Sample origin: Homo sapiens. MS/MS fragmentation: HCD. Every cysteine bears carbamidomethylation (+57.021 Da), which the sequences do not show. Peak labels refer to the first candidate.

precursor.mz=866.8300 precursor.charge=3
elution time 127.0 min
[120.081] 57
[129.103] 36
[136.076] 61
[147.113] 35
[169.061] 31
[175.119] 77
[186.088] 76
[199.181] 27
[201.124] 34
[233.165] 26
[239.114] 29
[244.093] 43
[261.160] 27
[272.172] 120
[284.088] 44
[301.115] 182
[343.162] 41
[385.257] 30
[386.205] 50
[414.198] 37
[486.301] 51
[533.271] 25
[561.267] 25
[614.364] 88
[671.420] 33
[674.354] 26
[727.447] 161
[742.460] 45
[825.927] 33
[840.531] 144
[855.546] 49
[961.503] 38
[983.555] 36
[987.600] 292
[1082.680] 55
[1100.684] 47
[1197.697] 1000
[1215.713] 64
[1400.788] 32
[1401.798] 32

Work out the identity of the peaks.
y1 at 175.119; y2 at 272.172; y3 at 385.257; y4 at 486.301; y5 at 614.364; y7 at 840.531; y8 at 987.600; y9 at 1100.684; y10 at 1215.713; y12 at 1400.788; b6 at 727.447; y9-H2O at 1082.680; y10-H2O at 1197.697; internal GQ at 186.088; internal IF-CO at 233.165; internal QD at 244.093; internal IF at 261.160; internal GQD at 301.115; internal GQDI at 414.198; F immonium at 120.081; y12 13C at 1401.798

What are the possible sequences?
1. TRVEIKESVRGQDIFIIQTIPR [firm]

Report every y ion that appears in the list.
y1, y2, y3, y4, y5, y7, y8, y9, y10 and y12.